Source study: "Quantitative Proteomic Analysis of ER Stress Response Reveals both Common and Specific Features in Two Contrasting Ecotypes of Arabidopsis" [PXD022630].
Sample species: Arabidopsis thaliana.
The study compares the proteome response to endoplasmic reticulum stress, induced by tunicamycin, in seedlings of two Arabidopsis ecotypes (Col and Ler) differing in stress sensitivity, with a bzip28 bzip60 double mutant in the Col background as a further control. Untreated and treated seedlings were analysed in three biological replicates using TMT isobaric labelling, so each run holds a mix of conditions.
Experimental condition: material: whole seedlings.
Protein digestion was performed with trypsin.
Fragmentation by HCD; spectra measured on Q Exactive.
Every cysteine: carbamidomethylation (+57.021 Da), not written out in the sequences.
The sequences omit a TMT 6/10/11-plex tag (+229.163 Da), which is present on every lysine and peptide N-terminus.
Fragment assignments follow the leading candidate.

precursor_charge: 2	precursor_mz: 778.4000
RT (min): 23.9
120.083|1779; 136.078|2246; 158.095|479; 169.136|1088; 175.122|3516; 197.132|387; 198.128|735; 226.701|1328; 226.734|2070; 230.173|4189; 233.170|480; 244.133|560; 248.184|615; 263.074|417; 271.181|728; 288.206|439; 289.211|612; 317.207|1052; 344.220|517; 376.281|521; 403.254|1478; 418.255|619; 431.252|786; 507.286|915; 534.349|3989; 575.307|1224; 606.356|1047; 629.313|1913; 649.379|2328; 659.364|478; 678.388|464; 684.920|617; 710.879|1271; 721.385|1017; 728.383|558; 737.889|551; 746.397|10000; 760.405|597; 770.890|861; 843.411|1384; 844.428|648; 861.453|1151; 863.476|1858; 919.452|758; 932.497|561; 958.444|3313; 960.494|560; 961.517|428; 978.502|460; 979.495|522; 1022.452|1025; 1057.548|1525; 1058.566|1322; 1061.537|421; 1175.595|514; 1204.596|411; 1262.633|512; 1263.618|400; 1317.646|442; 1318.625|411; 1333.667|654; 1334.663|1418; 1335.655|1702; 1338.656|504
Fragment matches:
- y1, 175.122
- y2, 288.206
- y4, 534.349
- y5, 649.379
- y7, 863.476
- y8, 978.502
- b1, 317.207
- b2, 431.252
- b7, 1022.452
- y1-NH3, 158.095
- y2-NH3, 271.181
- y3-NH3, 418.255
- y6-H2O, 746.397
- y8-H2O, 960.494
- y9-CH4SO, 1061.537
- y10-CH4SO, 1175.595
- b4-CH4SO, 629.313
- b5-CH4SO, 728.383
- b6-CH4SO, 843.411
- b7-CH4SO, 958.444
- b9-CH4SO, 1204.596
- a1, 289.211
- a2, 403.254
- M[Oxidation]D internal, 263.074
- imm F, 120.083
- tag ion, 230.173
- b6-CH4SO M+1, 844.428
- y8 M+1, 979.495
Proposed peptides:
  SNM[Oxidation]DVDDVFLR (prob. 99%)
Mods: oxidation on M3; Mass error: +19.5 ppm; Intensity explained: 59%; Cleavages seen: 8 of 10; Residues whose order the peaks leave open: V5-D6, V8-F9
Probable second peptide in the scan: NYVDM[Oxidation]DEYPVTTELQNR (3+, m/z 778.05): b2 507.286, b3 606.356, y5 659.364, b4 721.385, y6 760.405, y7 861.453